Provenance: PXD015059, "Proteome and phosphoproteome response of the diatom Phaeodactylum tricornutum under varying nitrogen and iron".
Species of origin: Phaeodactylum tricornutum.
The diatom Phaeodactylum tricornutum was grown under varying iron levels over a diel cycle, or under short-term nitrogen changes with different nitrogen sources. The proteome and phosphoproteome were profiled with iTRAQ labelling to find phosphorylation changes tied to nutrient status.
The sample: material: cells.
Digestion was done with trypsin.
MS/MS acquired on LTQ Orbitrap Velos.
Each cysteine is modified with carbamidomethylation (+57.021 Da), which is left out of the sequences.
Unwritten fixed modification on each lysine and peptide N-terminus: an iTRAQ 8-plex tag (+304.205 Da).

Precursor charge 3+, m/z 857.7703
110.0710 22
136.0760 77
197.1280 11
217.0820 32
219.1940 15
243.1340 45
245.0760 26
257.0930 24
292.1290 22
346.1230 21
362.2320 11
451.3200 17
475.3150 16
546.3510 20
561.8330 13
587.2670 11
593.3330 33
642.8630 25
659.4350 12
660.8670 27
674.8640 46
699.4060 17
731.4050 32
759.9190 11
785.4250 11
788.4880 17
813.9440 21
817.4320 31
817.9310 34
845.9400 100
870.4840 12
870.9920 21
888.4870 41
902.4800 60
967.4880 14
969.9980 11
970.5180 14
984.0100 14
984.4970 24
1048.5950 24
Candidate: GIAIELM(+15.99)HYLGDGLYQTDEI [high]
Mods: oxidation on M7
Elemental formula: C108[13C]7H179N26[15N]O37S
Calculated monoisotopic mass: 2570.2881 Da
Mass error: +0.4 ppm
Matched intensity: 69%
Source protein: PUA domain-containing protein (PHATRDRAFT_16787, B7GDR8)
Organism: Phaeodactylum tricornutum
Labelled peaks: 845.9400 b13^2, 136.0760 immonium Y, 902.4800 b14^2, 674.8640 b9^2, 243.1340 y2-18, 817.9310 b12^2+i, 593.3330 b8^2, 217.0820 internal-TD, 731.4050 b10^2, 817.4320 b12^2, 245.0760 internal-DE, 1048.5950 b7, 110.0710 immonium H, 292.1290 internal-YQ, 346.1230 internal-TDE, 546.3510 b3, 788.4880 b5, 475.3150 b2, 984.0100 b15^2, 659.4350 b4, 759.9190 b11^2, 362.2320 b1, 587.2670 y5-18